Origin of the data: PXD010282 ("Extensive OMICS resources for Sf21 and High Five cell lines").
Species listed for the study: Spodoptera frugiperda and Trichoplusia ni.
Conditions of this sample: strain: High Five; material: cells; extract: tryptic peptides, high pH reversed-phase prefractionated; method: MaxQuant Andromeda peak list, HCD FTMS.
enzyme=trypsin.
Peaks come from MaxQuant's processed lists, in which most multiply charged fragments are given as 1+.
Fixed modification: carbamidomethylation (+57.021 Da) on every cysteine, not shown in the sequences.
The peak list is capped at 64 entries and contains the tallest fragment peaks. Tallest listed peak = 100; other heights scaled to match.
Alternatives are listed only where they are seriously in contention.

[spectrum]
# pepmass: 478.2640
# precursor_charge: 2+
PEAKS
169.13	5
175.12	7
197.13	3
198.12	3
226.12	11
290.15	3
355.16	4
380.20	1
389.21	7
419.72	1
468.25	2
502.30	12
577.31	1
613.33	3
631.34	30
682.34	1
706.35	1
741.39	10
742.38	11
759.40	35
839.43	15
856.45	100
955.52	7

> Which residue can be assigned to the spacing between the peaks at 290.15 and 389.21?
Between the peaks lies a gap of 99.06, matching valine (V), for which the residue mass is 99.07.

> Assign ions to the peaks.
y1 +R 175.12, y2 +D 290.15, y3 +V 389.21, y4 +I 502.30, y5 +E 631.34, y6 +Q 759.40, y6²⁺ 380.20, y7 +P 856.45, b2 +VP 197.13, y5-H2O 613.33, y6-H2O 741.39, y6-NH3 742.38, y7-NH3 839.43, y7-H2O²⁺ 419.72, a2 169.13, precursor 955.52, internal-PQ-CO 198.12, internal-PQ 226.12, internal-PQE 355.16, internal-PQEI 468.25, internal-PQEIVD 682.34

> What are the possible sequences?
1. VPQEIVDR - 0.99

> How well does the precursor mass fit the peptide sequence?
The error is 0.0 ppm relative to the theoretical m/z of 478.2640.

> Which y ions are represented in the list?
y1, y2, y3, y4, y5, y6 and y7.

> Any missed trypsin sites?
Missed sites: 0.